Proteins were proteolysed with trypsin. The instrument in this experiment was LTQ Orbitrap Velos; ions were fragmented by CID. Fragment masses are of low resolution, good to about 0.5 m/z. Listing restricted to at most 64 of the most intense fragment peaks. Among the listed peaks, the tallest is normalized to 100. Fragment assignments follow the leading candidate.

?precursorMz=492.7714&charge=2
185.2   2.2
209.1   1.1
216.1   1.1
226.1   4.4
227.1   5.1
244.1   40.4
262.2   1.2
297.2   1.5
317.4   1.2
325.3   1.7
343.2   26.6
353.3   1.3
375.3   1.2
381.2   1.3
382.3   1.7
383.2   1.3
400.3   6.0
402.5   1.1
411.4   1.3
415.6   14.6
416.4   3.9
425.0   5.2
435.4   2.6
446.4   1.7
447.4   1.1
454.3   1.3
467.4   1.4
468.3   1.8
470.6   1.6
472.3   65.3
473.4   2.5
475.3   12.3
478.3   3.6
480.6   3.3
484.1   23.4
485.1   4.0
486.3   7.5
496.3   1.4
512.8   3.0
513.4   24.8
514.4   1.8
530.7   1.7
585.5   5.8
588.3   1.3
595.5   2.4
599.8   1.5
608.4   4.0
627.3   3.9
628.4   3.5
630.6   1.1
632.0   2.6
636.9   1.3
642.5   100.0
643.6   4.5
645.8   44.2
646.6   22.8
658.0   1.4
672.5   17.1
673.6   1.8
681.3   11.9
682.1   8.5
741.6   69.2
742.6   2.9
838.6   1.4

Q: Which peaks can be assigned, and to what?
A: y4 at 472.3; y5 at 585.5; y6 at 642.5; y7 at 741.6; y8++ at 435.4; b2 at 244.1; b3 at 343.2; b4 at 400.3; b5 at 513.4; b2-H2O at 226.1; b2-NH3 at 227.1; p-H2O++ at 484.1; y4 iso1 at 473.4; b5 iso1 at 514.4; y6 iso1 at 643.6; y7 iso1 at 742.6

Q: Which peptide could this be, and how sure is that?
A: DQVGIPLDK
Est. probability: 0.99
Next best: none in contention